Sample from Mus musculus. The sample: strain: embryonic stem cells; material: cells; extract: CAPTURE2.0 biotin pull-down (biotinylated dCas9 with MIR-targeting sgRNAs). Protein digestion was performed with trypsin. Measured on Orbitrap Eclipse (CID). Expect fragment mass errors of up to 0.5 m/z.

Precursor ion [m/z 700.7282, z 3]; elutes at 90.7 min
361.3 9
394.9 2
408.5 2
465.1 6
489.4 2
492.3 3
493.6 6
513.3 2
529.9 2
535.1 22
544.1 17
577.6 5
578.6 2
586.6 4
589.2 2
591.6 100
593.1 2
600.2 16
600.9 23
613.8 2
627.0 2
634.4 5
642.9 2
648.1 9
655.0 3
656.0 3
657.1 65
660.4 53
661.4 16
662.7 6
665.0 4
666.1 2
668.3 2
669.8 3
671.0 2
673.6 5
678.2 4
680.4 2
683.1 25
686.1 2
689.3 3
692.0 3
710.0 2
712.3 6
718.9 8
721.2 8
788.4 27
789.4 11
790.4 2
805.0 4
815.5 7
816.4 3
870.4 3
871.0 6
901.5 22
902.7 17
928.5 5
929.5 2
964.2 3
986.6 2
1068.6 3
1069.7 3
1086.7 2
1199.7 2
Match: [TMT6plex]-ETELLLGTLLQPAMWR
P(correct): 0.99
Chemical formula: C93[13C]4H159N22[15N]O26S; Monoisotopic mass: 2099.1652 Da; Precursor error: -1.1 ppm; Bond coverage: 8 of 15; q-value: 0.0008; Protein match: Undifferentiated embryonic cell transcription factor 1 (Utf1, Q6J1H4); Position in protein: 67-82; Organism: Mus musculus; Measured neutral mass: 2099.163 Da; Residues the ladder does not order: E1-L5, G7-T8, P12-A13, W15-R16
Fragment matches:
361.3 9 y2
394.9 2 none
408.5 2 none
465.1 6 none
489.4 2 none
492.3 3 y3
493.6 6 none
513.3 2 none
529.9 2 none
535.1 22 b8-18^2+
544.1 17 b8^2+
577.6 5 none
578.6 2 none
586.6 4 none
589.2 2 none
591.6 100 b9-18^2+
593.1 2 none
600.2 16 b9^2+
600.9 23 none
613.8 2 none
627.0 2 none
634.4 5 none
642.9 2 none
648.1 9 b10-18^2+
655.0 3 none
656.0 3 none
657.1 65 b10^2+
660.4 53 y5
661.4 16 y5 M+1
662.7 6 none
665.0 4 none
666.1 2 none
668.3 2 none
669.8 3 none
671.0 2 none
673.6 5 none
678.2 4 none
680.4 2 none
683.1 25 none
686.1 2 none
689.3 3 none
692.0 3 none
710.0 2 none
712.3 6 none
718.9 8 none
721.2 8 none
788.4 27 y6
789.4 11 y6 M+1
790.4 2 none
805.0 4 b13^2+
815.5 7 b5
816.4 3 b5 M+1
870.4 3 none
871.0 6 none
901.5 22 y7
902.7 17 none
928.5 5 b6
929.5 2 b6 M+1
964.2 3 none
986.6 2 none
1068.6 3 none
1069.7 3 none
1086.7 2 b8
1199.7 2 b9